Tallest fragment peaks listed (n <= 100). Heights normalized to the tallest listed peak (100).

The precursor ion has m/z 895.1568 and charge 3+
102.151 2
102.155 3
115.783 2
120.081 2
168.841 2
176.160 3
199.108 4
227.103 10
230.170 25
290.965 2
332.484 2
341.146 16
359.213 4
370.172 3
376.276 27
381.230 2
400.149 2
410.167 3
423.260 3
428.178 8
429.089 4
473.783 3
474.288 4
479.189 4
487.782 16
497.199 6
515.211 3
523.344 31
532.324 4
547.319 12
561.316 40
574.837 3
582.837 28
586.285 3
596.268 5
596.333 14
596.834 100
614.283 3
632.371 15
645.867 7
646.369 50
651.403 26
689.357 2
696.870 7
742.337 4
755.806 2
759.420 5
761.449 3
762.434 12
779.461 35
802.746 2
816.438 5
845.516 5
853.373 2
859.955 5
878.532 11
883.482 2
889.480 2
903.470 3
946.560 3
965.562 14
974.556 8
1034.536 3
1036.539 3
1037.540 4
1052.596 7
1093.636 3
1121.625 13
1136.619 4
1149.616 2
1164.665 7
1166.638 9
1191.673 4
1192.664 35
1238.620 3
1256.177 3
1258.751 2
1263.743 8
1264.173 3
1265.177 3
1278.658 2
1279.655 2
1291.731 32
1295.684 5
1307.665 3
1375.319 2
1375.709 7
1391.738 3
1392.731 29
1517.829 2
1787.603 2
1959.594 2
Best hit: (tmt)-EK(tmt)EEFAVPENSSVQQFK(tmt) [99%]
Modifications: a TMT 6/10/11-plex tag on the N-terminus, a TMT 6/10/11-plex tag on K2 and a TMT 6/10/11-plex tag on K17; Elemental formula: C112[13C]12H194N25[15N]3O37; Monoisotopic mass: 2682.4473 Da; Precursor error: +0.5 ppm; Matched intensity: 77%; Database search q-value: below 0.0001; Protein match: Ubiquilin-1 (Ubqln1, Q9JJP9); Protein's organism: Rattus norvegicus; Precursor neutral mass: 2682.449 Da; Order not shown by the fragments: K2-E3
Ion assignments: immonium F 120.08 | internal PE-CO 199.11 | internal PE 227.10 | whole tag 230.17 | internal PEN 341.15 | b1 359.21 | y1 376.28 | b3++ 423.26 | internal PENS 428.18 | b4++ 487.78 | internal PENSS 515.21 | y2 523.34 | b5++ 561.32 | b6++ 596.83 | internal PENSSV 614.28 | b7++ 646.37 | y3 651.40 | y10++ 696.87 | b9++ 759.42 | y4-H2O 761.45 | y4-NH3 762.43 | y4 779.46 | b10++ 816.44 | b3 845.52 | b11++ 859.96 | y5 878.53 | precursor-NH3+++ 889.48 | b12++ 903.47 | a4 946.56 | y6 965.56 | b4 974.56 | y7 1052.60 | a5 1093.64 | b5 1121.63 | y8-NH3 1149.62 | a6 1164.67 | y8 1166.64 | b6 1192.66 | a7 1263.74 | y9-NH3 1278.66 | y9-NH3 isotope 1279.66 | b7 1291.73 | y9 1295.68 | y10-NH3 1375.71 | y10 1392.73 | b9 1517.83

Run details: Sampled organism(s): Rattus norvegicus. Sample details: strain: INS-1E; material: cell lysate; medium: Krebs-Ringer bicarbonate HEPES buffer; multiplexed conditions: high glucose 16.7 mM and low glucose 2.5 mM at 5, 30 and 60 min. The digesting enzyme was trypsin. Acquired on LTQ Orbitrap Elite.